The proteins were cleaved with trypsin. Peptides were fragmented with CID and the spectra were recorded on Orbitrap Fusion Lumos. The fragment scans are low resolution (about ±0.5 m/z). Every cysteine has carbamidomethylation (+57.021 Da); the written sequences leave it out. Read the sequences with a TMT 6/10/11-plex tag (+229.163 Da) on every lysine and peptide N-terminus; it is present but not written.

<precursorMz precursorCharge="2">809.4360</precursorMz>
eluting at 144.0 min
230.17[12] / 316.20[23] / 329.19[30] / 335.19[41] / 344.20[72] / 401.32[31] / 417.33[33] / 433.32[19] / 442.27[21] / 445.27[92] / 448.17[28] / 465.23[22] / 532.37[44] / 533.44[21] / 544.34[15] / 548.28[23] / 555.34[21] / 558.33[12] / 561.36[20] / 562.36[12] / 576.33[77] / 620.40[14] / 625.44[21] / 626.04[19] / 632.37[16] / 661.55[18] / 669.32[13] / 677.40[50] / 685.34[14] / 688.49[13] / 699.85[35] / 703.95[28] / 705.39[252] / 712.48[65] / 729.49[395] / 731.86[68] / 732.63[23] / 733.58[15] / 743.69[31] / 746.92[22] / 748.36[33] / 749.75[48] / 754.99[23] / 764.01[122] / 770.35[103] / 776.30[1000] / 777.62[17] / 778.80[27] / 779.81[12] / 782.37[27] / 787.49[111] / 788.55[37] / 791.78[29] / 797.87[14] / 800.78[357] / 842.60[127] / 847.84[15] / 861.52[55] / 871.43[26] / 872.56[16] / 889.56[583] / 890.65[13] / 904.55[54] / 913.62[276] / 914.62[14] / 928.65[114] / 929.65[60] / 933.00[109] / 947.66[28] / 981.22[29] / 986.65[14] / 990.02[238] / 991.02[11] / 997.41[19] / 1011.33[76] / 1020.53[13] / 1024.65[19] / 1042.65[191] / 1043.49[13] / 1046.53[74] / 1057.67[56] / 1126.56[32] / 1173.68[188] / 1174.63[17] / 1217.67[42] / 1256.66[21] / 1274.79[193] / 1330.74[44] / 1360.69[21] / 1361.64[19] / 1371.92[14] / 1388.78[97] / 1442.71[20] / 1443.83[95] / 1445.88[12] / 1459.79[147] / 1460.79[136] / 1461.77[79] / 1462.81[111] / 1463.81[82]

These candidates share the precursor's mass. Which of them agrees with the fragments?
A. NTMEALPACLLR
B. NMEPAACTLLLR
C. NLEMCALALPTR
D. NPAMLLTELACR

A
Matched fragment ions of the b and y series: 20 for A, 6 for B, 3 for C and 5 for D.

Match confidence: 0.99
Fragment matches: 316.20 [a1] | 344.20 [b1] | 401.32 [y3] | 417.33 [a2] | 445.27 [b2] | 548.28 [a3] | 561.36 [y4] | 576.33 [b3] | 677.40 [a4] | 705.39 [b4] | 712.48 [y6-NH3] | 729.49 [y6] | 748.36 [a5] | 776.30 [b5] | 800.78 [p-H2O(2+)] | 842.60 [y7] | 861.52 [a6] | 871.43 [b6-H2O] | 889.56 [b6] | 890.65 [b6+i] | 913.62 [y8] | 914.62 [y8+i] | 1042.65 [y9] | 1043.49 [y9+i] | 1057.67 [b8] | 1173.68 [y10] | 1174.63 [y10+i] | 1217.67 [b9] | 1256.66 [y11-H2O] | 1274.79 [y11] | 1330.74 [b10] | 1443.83 [b11]